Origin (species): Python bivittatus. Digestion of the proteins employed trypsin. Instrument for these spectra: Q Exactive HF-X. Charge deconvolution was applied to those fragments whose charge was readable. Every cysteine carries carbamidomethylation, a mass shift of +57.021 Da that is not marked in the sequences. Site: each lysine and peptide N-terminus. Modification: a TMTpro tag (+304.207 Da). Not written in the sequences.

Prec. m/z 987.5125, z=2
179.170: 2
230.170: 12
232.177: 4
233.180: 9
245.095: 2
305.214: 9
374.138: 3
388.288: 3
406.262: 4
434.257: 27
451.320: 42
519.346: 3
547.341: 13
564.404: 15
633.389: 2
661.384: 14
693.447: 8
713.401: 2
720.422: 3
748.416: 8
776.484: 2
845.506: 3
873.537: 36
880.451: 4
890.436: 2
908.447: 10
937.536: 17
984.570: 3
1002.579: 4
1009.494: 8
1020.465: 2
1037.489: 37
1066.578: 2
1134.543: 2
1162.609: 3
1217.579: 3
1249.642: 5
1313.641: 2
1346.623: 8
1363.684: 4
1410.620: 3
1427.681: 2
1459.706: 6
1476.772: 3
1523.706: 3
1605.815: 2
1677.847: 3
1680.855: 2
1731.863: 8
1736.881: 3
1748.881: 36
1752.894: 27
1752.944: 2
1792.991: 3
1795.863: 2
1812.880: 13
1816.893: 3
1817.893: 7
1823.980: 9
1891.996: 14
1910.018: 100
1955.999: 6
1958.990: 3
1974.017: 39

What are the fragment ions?
451.320 y1, 564.404 y2, 693.447 y3, 937.536 y5, 1066.578 y6, 1313.641 y8, 1427.681 y9, 434.257 b1, 547.341 b2, 661.384 b3, 748.416 b4, 908.447 b5, 1037.489 b6, 1134.543 b7, 1410.620 b9, 1523.706 b10, 776.484 y4-CH4SO, 873.537 y5-CH4SO, 1002.579 y6-CH4SO, 1162.609 y7-CH4SO, 1249.642 y8-CH4SO, 1363.684 y9-CH4SO, 1476.772 y10-CH4SO, 890.436 b5-H2O, 1020.465 b6-NH3, 1217.579 b8-CH4SO, 1346.623 b9-CH4SO, 1459.706 b10-CH4SO, 406.262 a1, 519.346 a2, 633.389 a3, 720.422 a4, 880.451 a5, 1009.494 a6, 1974.017 p, 374.138 int EPM[+15.9949], 305.214 whole tag

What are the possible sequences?
1. ELNSCEPM[+15.9949]EIK, 99%

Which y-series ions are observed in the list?
y1, y2, y3, y5, y6, y8 and y9.

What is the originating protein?
E1 ubiquitin-activating enzyme (UBA1, A0A9F5IFX0), residues 258 to 268.

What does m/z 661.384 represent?
m/z 661.384 = b3; the first 3 residues (ELN), charge 1+.

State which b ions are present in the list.
b1, b2, b3, b4, b5, b6, b7, b9 and b10.